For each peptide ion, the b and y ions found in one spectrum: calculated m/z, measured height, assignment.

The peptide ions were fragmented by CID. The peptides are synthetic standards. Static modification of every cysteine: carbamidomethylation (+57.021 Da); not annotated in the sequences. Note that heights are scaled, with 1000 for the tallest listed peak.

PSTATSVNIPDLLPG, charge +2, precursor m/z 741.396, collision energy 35
[286.176] 30 "y3"
[458.225] 20 "b5"
[514.287] 10 "y5"
[545.257] 20 "b6"
[611.340] 1000 "y6"
[644.325] 80 "b7"
[724.424] 160 "y7"
[758.368] 60 "b8"
[838.467] 140 "y8"
[871.452] 840 "b9"
[937.535] 30 "y9"
[1024.567] 30 "y10"
[1083.532] 20 "b11"
[1125.615] 10 "y11"
[1196.652] 110 "y12"
[1309.700] 900 "b13"

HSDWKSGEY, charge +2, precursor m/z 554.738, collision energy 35
[182.081] 100 "y1"
[225.098] 350 "b2"
[292.140] 230 "y5(2+)"
[311.124] 40 "y2"
[327.653] 100 "b5(2+)"
[340.125] 410 "b3"
[368.145] 30 "y3"
[371.169] 40 "b6(2+)"
[385.179] 30 "y6(2+)"
[399.680] 170 "b7(2+)"
[442.693] 50 "y7(2+)"
[455.177] 970 "y4"
[464.201] 1000 "b8(2+)"
[486.209] 40 "y8(2+)"
[526.204] 270 "b4"
[583.272] 160 "y5"
[654.299] 280 "b5"
[741.331] 40 "b6"
[769.352] 720 "y6"
[798.353] 80 "b7"
[884.378] 570 "y7"
[927.396] 120 "b8"
[971.411] 600 "y8"

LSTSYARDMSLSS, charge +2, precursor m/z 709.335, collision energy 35
[201.123] 12 "b2"
[306.166] 73 "y3"
[389.203] 12 "b4"
[393.198] 122 "y4"
[447.719] 12 "b8(2+)"
[513.240] 49 "b9(2+)"
[515.237] 37 "y9(2+)"
[524.238] 110 "y5"
[552.266] 85 "b5"
[556.756] 195 "b10(2+)"
[558.753] 24 "y10(2+)"
[609.277] 244 "y11(2+)"
[613.298] 598 "b11(2+)"
[623.304] 61 "b6"
[639.265] 756 "y6"
[652.793] 49 "y12(2+)"
[656.814] 1000 "b12(2+)"
[779.405] 207 "b7"
[795.367] 219 "y7"
[866.404] 476 "y8"
[894.432] 134 "b8"
[1025.472] 732 "b9"
[1029.467] 183 "y9"
[1112.504] 585 "b10"
[1116.499] 146 "y10"
[1217.547] 73 "y11"
[1225.588] 1000 "b11"
[1304.579] 12 "y12"
[1312.620] 12 "b12"

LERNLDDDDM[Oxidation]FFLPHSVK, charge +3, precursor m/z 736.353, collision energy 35
[235.640] 28 "y4(2+)"
[246.181] 14 "y2"
[284.166] 28 "y5(2+)"
[313.685] 14 "b5(2+)"
[333.213] 83 "y3"
[340.708] 28 "y6(2+)"
[371.198] 28 "b6(2+)"
[399.235] 28 "b3"
[414.242] 28 "y7(2+)"
[428.712] 28 "b7(2+)"
[470.272] 69 "y4"
[486.225] 28 "b8(2+)"
[487.777] 83 "y8(2+)"
[513.278] 42 "b4"
[543.739] 111 "b9(2+)"
[561.294] 194 "y9(2+)"
[567.325] 1000 "y5"
[617.256] 250 "b10(2+)"
[618.808] 125 "y10(2+)"
[626.362] 97 "b5"
[676.321] 222 "y11(2+)"
[680.409] 514 "y6"
[690.790] 236 "b11(2+)"
[741.389] 111 "b6"
[764.325] 194 "b12(2+)"
[791.348] 28 "y13(2+)"
[820.867] 139 "b13(2+)"
[827.477] 542 "y7"
[847.890] 28 "y14(2+)"
[856.416] 139 "b7"
[869.393] 28 "b14(2+)"
[904.912] 28 "y15(2+)"
[937.923] 333 "b15(2+)"
[971.443] 125 "b8"
[974.546] 333 "y8"
[981.439] 139 "b16(2+)"
[982.962] 69 "y16(2+)"
[1030.973] 194 "b17(2+)"
[1047.484] 28 "y17(2+)"
[1086.470] 181 "b9"
[1121.581] 28 "y9"
[1233.505] 111 "b10"
[1380.574] 83 "b11"
[1527.642] 14 "b12"
[1640.726] 42 "b13"

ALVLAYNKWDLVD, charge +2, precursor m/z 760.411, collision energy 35
[233.113] 20 "y2"
[284.197] 30 "b3"
[397.281] 30 "b4"
[461.224] 10 "y4"
[468.318] 60 "b5"
[530.303] 20 "b9(2+)"
[587.816] 150 "b10(2+)"
[618.817] 10 "y10(2+)"
[631.381] 90 "b6"
[644.358] 1000 "b11(2+)"
[647.304] 40 "y5"
[668.351] 30 "y11(2+)"
[693.893] 530 "b12(2+)"
[745.424] 20 "b7"
[775.398] 20 "y6"
[873.519] 40 "b8"
[889.441] 50 "y7"
[1052.505] 80 "y8"
[1059.599] 50 "b9"
[1123.542] 40 "y9"
[1174.625] 140 "b10"
[1236.626] 20 "y10"
[1287.710] 290 "b11"

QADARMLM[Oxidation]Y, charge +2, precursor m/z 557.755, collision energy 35
[182.081] 220 "y1"
[200.103] 40 "b2"
[315.130] 20 "b3"
[329.117] 510 "y2"
[337.158] 10 "b6(2+)"
[386.167] 20 "b4"
[393.700] 10 "b7(2+)"
[442.201] 100 "y3"
[458.207] 1000 "y7(2+)"
[467.218] 890 "b8(2+)"
[542.268] 30 "b5"
[573.241] 70 "y4"
[673.309] 50 "b6"
[729.342] 80 "y5"
[786.393] 220 "b7"
[800.379] 90 "y6"
[915.406] 190 "y7"
[933.428] 50 "b8"
[986.443] 10 "y8"

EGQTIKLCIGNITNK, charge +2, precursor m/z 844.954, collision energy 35
[261.156] 53 "y2"
[315.130] 53 "b3"
[362.203] 237 "y3"
[380.222] 263 "y7(2+)"
[416.178] 79 "b4"
[475.287] 53 "y4"
[529.262] 132 "b5"
[580.826] 79 "y10(2+)"
[589.330] 79 "y5"
[637.368] 79 "y11(2+)"
[646.352] 395 "y6"
[657.357] 53 "b6"
[664.356] 53 "b12(2+)"
[687.892] 211 "y12(2+)"
[714.879] 26 "b13(2+)"
[751.922] 132 "y13(2+)"
[759.436] 290 "y7"
[770.441] 263 "b7"
[771.901] 237 "b14(2+)"
[780.432] 737 "y14(2+)"
[919.467] 526 "y8"
[930.471] 158 "b8"
[1032.551] 737 "y9"
[1043.555] 158 "b9"
[1100.577] 79 "b10"
[1160.646] 1000 "y10"
[1214.620] 79 "b11"
[1273.730] 105 "y11"
[1327.704] 184 "b12"
[1374.777] 79 "y12"
[1428.752] 79 "b13"
[1542.794] 53 "b14"

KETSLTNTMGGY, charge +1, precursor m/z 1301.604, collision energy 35
[427.165] 20 "y4"
[446.225] 20 "b4"
[528.212] 30 "y5"
[559.309] 150 "b5"
[642.255] 190 "y6"
[660.356] 190 "b6"
[743.303] 100 "y7"
[774.399] 260 "b7"
[856.387] 70 "y8"
[875.447] 290 "b8"
[943.419] 70 "y9"
[1006.487] 1000 "b9"
[1044.467] 110 "y10"
[1063.509] 440 "b10"
[1120.530] 710 "b11"
[1173.509] 70 "y11"

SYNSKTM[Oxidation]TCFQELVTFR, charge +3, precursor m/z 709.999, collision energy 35
[251.103] 70 "b2"
[322.187] 100 "y2"
[365.146] 30 "b3"
[423.235] 420 "y3"
[446.748] 20 "y7(2+)"
[452.178] 40 "b4"
[465.205] 10 "b8(2+)"
[520.282] 60 "y8(2+)"
[522.303] 470 "y4"
[545.221] 50 "b9(2+)"
[580.273] 90 "b5"
[600.298] 70 "y9(2+)"
[618.755] 60 "b10(2+)"
[635.388] 300 "y5"
[650.821] 90 "y10(2+)"
[681.320] 40 "b6"
[682.784] 370 "b11(2+)"
[724.339] 10 "y11(2+)"
[747.305] 200 "b12(2+)"
[764.430] 350 "y6"
[774.863] 70 "y12(2+)"
[803.847] 290 "b13(2+)"
[828.356] 60 "b7"
[838.910] 90 "y13(2+)"
[853.382] 190 "b14(2+)"
[882.426] 220 "y14(2+)"
[892.489] 190 "y7"
[903.906] 90 "b15(2+)"
[929.403] 50 "b8"
[939.448] 1000 "y15(2+)"
[977.440] 30 "b16(2+)"
[1039.557] 110 "y8"
[1089.434] 50 "b9"
[1199.588] 10 "y9"
[1236.502] 40 "b10"